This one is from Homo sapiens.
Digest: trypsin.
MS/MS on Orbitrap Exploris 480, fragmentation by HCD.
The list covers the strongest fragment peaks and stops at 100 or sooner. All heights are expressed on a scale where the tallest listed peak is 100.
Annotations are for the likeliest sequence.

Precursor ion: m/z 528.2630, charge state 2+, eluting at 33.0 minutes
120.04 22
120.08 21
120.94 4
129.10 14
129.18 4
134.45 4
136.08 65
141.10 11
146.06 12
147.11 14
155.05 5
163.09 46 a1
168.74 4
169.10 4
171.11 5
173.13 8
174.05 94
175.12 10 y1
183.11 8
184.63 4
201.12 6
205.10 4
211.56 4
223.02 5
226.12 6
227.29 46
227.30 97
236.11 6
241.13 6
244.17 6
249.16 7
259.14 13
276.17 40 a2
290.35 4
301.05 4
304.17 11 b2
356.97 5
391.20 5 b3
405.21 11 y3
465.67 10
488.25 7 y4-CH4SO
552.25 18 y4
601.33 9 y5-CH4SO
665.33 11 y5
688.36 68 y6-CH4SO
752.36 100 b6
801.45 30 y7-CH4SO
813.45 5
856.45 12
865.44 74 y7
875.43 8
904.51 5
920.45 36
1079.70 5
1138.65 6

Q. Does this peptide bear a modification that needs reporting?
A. Yes, modified as follows: oxidation to kynurenine on W1 and oxidation on M5.

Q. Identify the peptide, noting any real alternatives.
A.
- W(+3.99)ISIM(+15.99)TER [fairly high, 90%]

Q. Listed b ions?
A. b2, b3 and b6.

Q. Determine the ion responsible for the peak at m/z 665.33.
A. The peak at m/z 665.33 belongs to y5, i.e. the last 5 residues (IMTER), charge 1+.